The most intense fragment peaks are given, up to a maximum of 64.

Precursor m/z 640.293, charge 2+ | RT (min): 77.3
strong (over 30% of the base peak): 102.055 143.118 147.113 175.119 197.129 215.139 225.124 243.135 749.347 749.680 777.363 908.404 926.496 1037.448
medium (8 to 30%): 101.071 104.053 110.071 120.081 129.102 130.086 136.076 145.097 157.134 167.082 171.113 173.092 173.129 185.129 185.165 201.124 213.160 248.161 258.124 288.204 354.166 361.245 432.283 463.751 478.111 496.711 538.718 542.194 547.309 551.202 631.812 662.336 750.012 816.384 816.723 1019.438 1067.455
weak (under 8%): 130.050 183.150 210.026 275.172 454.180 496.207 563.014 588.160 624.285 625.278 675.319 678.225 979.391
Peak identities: 147.113 (y1) | 248.161 (y2) | 361.245 (y3) | 432.283 (y4) | 547.309 (y5) | 662.336 (y6) | 777.363 (y7) | 908.404 (y8) | 1037.448 (y9) | 243.135 (b2) | 129.102 (y1-H2O) | 130.086 (y1-NH3) | 1019.438 (y9-H2O) | 225.124 (b2-H2O) | 354.166 (b3-H2O) | 102.055 (a1) | 215.139 (a2) | 157.134 (int AL-CO) | 185.129 (int AL) | 104.053 (imm(M))
Peptide call: ELEMDDDALTK, 0.99
Modifications: none; Formula: C52H86N12O23S; Calculated monoisotopic mass: 1278.5649 Da; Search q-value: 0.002; Observed mass: 1278.571 Da; Order taken from the database: E1-L2

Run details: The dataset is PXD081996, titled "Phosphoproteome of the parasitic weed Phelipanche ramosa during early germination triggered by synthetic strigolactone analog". Recorded for this sample: organism: Phelipanche ramosa; material: seeds. Peptides were generated by digestion with trypsin. Spectra were acquired by HCD fragmentation; the instrument was Orbitrap Exploris 240.